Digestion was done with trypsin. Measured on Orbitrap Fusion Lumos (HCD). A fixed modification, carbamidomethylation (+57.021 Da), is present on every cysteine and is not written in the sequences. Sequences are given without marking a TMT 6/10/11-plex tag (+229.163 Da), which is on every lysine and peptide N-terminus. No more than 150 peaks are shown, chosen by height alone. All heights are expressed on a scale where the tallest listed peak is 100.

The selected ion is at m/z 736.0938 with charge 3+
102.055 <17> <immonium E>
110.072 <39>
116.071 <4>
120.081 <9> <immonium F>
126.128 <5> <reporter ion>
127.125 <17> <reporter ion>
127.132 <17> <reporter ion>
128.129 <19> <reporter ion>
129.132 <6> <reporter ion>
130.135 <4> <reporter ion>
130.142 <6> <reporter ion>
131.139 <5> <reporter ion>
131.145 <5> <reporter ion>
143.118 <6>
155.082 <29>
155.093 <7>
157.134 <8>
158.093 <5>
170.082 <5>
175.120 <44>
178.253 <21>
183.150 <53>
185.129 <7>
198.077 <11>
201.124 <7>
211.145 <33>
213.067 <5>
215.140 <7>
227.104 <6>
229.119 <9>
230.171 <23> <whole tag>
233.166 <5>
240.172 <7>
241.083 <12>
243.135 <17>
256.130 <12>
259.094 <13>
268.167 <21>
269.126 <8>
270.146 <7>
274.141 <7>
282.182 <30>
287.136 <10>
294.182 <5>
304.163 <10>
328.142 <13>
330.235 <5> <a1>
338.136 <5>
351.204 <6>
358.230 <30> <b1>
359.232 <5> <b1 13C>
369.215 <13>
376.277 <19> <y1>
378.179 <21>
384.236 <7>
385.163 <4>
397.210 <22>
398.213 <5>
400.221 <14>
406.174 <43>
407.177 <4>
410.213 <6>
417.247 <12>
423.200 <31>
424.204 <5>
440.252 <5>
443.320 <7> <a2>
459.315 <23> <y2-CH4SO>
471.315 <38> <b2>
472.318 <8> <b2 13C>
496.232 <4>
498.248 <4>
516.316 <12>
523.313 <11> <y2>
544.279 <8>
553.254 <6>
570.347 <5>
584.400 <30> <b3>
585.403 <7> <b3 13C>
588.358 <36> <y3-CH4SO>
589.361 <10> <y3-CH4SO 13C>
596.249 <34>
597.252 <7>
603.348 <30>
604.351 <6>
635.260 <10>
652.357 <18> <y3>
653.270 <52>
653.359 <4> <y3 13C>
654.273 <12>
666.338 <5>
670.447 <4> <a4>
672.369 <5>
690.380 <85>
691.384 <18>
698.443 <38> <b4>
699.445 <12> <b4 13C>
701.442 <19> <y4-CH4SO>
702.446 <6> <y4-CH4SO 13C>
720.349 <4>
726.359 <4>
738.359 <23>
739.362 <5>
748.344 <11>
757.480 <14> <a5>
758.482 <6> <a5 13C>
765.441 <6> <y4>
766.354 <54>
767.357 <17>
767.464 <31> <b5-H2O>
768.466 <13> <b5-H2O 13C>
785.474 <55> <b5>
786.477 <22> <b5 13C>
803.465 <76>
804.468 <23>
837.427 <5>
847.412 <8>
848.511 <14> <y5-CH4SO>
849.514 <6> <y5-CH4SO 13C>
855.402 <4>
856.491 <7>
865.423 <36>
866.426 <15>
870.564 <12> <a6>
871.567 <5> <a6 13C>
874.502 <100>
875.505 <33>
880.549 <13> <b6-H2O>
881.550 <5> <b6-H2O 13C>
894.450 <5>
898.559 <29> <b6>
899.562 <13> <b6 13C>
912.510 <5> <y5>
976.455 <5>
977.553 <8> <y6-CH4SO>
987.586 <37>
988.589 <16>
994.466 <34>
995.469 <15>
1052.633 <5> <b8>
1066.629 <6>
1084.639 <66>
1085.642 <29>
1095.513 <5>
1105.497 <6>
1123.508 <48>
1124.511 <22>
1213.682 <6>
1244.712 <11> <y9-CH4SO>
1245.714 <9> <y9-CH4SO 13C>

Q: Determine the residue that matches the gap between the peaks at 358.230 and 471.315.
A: Gap: 113.085 | Match: leucine or isoleucine (L/I) | Residue mass: 113.084

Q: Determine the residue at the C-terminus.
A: K, that is, lysine.

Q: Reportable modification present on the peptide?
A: Yes. Reportable: oxidation on M14.

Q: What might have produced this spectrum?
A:
- QILNSIPGLEFIEM[Oxidation]K [firm, 99%]

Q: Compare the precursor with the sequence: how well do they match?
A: The theoretical value, m/z 736.0901, yields a relative error of +5.0 ppm.

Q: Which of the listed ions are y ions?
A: y1, y2, y3, y4 and y5.

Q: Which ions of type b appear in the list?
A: b1, b2, b3, b4, b5, b6 and b8.